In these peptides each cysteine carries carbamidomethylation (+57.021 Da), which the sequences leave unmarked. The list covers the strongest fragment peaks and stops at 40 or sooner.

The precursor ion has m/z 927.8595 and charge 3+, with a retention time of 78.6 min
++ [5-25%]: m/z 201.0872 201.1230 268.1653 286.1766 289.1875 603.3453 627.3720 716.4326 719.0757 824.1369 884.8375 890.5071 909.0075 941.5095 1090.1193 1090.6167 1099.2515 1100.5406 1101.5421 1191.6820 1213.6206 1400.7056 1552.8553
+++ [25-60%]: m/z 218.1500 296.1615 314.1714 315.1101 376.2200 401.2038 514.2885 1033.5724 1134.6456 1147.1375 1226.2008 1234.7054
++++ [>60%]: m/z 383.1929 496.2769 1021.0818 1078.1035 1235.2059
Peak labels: 1021.0818 [y(20)++], 383.1929 [b(4)-H2O], 496.2769 [b(5)-H2O], 1235.2059 [y(24)++ 13C], 1078.1035 [y(21)++], 401.2038 [b(4)], 314.1714 [b(3)], 1234.7054 [y(24)++], 1134.6456 [y(22)++], 376.2200 [y(4)], 514.2885 [b(5)], 296.1615 [b(3)-H2O], 1033.5724 [b(20)++], 1226.2008 [y(24)-NH3++], 1147.1375 [b(22)++], 218.1500 [y(2)], 1090.6167 [b(21)++ 13C], 289.1875 [y(3)], 627.3720 [b(6)], 603.3453 [y(6)], 201.1230 [y(2)-NH3], 201.0872 [b(2)], 941.5095 [b(18)++], 716.4326 [y(7)], 286.1766 [a(3)], 1090.1193 [b(21)++]
Possible identities:
1. [Acetyl]-ASISLLNPKAEFARAAQALAINISAAK (very high, 99%)
Precursor mass error: +0.6 ppm
Share of listed intensity explained: 81%
Cleavages seen: 13 of 26
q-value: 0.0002
Species: Drosophila melanogaster
Measured neutral mass: 2780.557 Da
Residues the ladder does not order: A1-S2, P8-A18, L19-A20, A26-K27

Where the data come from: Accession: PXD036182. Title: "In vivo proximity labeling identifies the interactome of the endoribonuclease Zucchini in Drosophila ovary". The sample was obtained from Drosophila melanogaster. TurboID proximity labeling in Drosophila ovaries was used to map the proximal proteome of the piRNA biogenesis endoribonuclease Zucchini (Zuc). Biotinylated peptides from ovaries expressing Zuc-TurboID were compared with a control TurboID construct, here a nuclear export signal (NES) TurboID. Conditions of this sample: material: ovary; extract: streptavidin-enriched biotinylated peptides. The peptides come from proteins digested with trypsin. The measurements used Orbitrap Eclipse as the mass spectrometer and HCD for fragmentation.